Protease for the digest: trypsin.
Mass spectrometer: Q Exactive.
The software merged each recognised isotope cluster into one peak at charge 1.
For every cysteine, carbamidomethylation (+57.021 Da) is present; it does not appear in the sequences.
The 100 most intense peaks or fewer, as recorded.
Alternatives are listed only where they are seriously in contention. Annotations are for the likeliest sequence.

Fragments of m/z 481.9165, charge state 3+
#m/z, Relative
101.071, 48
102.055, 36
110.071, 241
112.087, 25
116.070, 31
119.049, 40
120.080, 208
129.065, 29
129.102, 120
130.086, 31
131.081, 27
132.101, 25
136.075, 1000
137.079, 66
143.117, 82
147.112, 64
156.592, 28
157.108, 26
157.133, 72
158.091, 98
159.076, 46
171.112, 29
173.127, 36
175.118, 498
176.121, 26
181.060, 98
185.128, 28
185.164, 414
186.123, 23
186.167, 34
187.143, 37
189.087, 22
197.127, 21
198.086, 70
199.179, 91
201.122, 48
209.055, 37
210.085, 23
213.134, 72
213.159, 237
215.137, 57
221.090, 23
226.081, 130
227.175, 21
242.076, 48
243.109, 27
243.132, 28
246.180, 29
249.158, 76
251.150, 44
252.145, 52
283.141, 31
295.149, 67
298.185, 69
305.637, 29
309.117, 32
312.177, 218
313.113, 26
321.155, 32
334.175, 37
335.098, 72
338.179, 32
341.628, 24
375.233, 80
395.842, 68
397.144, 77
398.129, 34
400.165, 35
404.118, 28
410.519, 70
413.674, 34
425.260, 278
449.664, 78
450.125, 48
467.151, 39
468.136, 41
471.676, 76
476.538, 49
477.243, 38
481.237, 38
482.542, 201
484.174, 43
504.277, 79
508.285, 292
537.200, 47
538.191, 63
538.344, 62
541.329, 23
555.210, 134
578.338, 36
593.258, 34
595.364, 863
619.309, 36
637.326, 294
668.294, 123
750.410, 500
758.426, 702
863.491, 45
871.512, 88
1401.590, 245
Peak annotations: y1 (175.118), y2 (312.177), y2++ (156.592), y3 (425.260), y3++ (213.134), y4 (538.344), y5 (595.364), y5++ (298.185), y6 (758.426), y7 (871.512), b2 (243.109), y1-H2O (157.108), y1-NH3 (158.091), y2-NH3 (295.149), y5-NH3 (578.338), b2-NH3 (226.081), b4-H2O (397.144), b4-NH3 (398.129), b5-H2O (484.174), b6-H2O (555.210), b7-H2O (668.294), a1 (101.071), int(SA-CO) (131.081), int(GL-CO) (143.117), int(AL-CO) (157.133), int(SA) (159.076), int(GL) (171.112), int(AL) (185.128), int(LI-CO) (199.179), int(YG) (221.090), int(LI) (227.175), int(IH) (251.150), int(LYG) (334.175), imm. H (110.071), imm. R-NH3 (112.087), imm. Y (136.075), imm. Y M+1 (137.079), y1 M+1 (176.121)
Match: QNGDSALYGLIHR
Reliability: 99%
Calculated mass: 1442.7266 Da
Error: +0.7 ppm
Bond coverage: 8 of 12